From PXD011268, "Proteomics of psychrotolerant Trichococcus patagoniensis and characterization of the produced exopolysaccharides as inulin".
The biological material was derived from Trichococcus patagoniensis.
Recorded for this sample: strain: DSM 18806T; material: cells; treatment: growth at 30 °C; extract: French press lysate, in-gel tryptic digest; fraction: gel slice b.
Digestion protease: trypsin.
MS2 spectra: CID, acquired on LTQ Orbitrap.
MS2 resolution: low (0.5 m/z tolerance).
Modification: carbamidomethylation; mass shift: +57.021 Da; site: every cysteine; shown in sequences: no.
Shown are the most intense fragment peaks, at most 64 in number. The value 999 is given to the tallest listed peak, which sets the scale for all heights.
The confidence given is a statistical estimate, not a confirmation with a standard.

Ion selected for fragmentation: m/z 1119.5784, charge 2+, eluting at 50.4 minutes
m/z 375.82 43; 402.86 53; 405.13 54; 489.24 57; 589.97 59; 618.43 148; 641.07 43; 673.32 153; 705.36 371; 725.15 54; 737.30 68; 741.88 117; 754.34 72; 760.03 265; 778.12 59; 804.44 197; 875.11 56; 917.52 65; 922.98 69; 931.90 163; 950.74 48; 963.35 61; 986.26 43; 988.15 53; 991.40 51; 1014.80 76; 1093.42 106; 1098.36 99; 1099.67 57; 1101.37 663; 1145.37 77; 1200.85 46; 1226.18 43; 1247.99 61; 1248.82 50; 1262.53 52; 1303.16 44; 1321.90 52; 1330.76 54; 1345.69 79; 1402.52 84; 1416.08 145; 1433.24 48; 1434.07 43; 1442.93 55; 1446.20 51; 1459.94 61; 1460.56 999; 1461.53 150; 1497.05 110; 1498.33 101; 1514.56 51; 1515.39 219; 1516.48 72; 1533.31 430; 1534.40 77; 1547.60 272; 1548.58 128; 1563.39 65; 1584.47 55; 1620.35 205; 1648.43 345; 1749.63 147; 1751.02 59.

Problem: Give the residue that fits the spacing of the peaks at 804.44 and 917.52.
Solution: Gap 113.08: leucine or isoleucine (L/I), residue mass 113.08.

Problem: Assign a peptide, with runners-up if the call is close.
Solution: DFILTTSPSMDILVSSNLER
P(correct): 99%
Other contenders: none

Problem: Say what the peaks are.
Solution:
y5: 618.43
y6: 705.36
y7: 804.44
y8: 917.52
y10: 1145.37
y13: 1460.56
y14: 1547.60
y15: 1648.43
y16: 1749.63
y17^2: 931.90
b3: 375.82
b4: 489.24
b5: 589.97
b7: 778.12
b10: 1093.42
b14: 1533.31
b7-H2O: 760.03
b6-H2O or y12-H2O^2: 673.32
y13 M+1: 1461.53
b14 M+1: 1534.40
y14 M+1: 1548.58

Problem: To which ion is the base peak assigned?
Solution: At m/z 1460.56: y13, corresponding to the last 13 residues (PSMDILVSSNLER), charge 1+.